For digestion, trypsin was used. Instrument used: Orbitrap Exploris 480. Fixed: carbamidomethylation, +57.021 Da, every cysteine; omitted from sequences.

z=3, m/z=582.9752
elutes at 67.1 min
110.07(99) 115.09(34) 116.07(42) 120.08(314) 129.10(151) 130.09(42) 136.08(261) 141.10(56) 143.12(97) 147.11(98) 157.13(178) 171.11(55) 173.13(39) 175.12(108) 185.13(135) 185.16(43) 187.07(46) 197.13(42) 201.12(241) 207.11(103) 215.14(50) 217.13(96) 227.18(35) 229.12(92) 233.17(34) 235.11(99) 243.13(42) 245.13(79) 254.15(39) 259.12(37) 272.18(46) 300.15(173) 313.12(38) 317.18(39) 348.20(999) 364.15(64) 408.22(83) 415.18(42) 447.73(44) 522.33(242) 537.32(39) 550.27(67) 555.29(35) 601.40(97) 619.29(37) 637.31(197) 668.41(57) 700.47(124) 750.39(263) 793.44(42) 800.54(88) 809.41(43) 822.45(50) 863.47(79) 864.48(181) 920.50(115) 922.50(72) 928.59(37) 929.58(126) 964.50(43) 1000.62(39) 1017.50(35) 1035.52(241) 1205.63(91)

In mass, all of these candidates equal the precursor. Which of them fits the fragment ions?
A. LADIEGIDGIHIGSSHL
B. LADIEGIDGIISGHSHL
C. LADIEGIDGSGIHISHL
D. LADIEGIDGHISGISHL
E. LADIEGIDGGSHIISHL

Option B.

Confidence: confident, 99%
Fragment annotation:
750.39 y7
1035.52 y10
637.31 y6
157.13 a2
300.15 b3
185.13 b2
920.50 y9
110.07 imm H
1205.63 y12
863.47 y8
550.27 y5
415.18 internal-DIEG
619.29 y6-H2O
1017.50 y10-H2O